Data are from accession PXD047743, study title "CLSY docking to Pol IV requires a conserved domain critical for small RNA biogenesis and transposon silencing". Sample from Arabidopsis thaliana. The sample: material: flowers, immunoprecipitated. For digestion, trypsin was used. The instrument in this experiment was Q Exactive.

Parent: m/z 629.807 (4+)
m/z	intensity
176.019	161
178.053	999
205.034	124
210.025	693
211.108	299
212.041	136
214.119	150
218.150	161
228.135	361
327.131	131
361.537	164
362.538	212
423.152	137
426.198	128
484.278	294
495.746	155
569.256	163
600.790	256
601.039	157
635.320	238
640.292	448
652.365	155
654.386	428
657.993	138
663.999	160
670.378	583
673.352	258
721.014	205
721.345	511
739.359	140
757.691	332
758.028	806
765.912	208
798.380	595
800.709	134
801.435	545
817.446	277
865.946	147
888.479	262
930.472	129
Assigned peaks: b2-NH3 at 211.108 | internal-AAA at 214.119 | y2 at 218.150 | b2 at 228.135 | y9 2+ at 495.746 | y12 2+ at 673.352 | y20 3+ at 721.014 | y20 3+ iso1 at 721.345 | y14 2+ at 765.912 | y15 2+ at 801.435 | y16 2+ at 865.946 | y17 2+ at 930.472
Sequences that fit:
1) VQQGDEEEAGKLLEERESEAAAK	highly likely, 90%
Chemical formula: C103H170N30O43 | Source protein: Probable sugar phosphate/phosphate translocator At4g32390 (At4g32390, Q9SUV2) | Residues: 322-344 | Taxon: Arabidopsis thaliana | Residues whose order the peaks leave open: V1-Q2, G4-E6, G10-K11, L12-E14, E15-A21, A22-K23